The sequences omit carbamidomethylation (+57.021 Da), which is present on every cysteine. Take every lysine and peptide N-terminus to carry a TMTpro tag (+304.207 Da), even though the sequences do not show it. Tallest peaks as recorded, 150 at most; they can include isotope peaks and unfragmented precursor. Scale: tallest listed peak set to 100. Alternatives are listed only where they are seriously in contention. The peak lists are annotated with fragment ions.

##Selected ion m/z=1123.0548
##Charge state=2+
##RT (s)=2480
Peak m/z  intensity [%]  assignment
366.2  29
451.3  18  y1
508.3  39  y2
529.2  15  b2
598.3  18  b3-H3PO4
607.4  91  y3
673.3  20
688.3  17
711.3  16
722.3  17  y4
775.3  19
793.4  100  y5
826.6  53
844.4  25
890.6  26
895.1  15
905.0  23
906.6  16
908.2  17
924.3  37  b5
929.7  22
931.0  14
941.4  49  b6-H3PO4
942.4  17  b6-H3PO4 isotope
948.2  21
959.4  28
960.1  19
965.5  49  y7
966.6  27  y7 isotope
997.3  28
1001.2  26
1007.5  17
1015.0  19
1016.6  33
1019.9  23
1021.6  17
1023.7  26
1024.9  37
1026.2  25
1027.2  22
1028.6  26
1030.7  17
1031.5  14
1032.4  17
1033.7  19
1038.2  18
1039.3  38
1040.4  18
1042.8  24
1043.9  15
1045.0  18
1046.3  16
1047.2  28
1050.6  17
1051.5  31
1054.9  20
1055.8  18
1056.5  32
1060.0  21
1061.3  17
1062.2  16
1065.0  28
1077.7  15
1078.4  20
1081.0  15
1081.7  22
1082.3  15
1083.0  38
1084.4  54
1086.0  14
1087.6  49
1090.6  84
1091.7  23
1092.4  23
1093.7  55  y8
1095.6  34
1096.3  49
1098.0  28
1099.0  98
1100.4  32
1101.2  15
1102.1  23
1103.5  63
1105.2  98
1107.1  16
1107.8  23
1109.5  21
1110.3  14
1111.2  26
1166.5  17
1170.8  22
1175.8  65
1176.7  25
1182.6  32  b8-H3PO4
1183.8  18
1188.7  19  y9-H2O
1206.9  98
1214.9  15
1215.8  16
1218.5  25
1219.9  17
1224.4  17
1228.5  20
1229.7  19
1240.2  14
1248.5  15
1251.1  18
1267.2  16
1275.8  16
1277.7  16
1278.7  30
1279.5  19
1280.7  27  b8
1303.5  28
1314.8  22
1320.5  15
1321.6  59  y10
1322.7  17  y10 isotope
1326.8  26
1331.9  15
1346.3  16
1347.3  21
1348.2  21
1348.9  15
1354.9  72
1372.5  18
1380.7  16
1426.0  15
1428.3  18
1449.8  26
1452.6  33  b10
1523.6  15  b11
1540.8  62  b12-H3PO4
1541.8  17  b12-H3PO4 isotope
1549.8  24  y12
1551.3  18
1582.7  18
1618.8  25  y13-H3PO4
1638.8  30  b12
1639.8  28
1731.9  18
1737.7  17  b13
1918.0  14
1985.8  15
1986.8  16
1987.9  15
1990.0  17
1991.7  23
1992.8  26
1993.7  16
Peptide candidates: {"SHS(ph)LDDLQGDADVGK": "95%", "S(ph)HSLDDLQGDADVGK": "5%"}
The peaks do not settle the modification site.
Modifications: phosphorylation on S3
Calculated monoisotopic mass: 2244.0921 Da
Bonds covered: 10 of 14
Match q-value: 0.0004
Residues the ladder does not order: S1-H2, L4-D5, D6-L7, G9-D10

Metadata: The material is from Mus musculus. Urea lysis, reduction/alkylation, Lys-C/trypsin digestion, TMT16plex (heart, kidney) or TMT11plex (liver) labelling with pooled reference channel, Fe-NTA phosphopeptide enrichment; nanoLC on Orbitrap Eclipse/Lumos, SPS-MS3, FAIMS. Recorded for this sample: strain: Collaborative Cross strains (mixed in multiplex); material: kidney; treatment: fasted 6 hours; extract: Fe-NTA phosphopeptide enrichment; multiplexed samples: male and female mice of 58 Collaborative Cross strains plus pooled reference. For digestion, trypsin was used. Spectra were acquired by CID fragmentation. Fragment masses are of low resolution, good to about 0.5 m/z.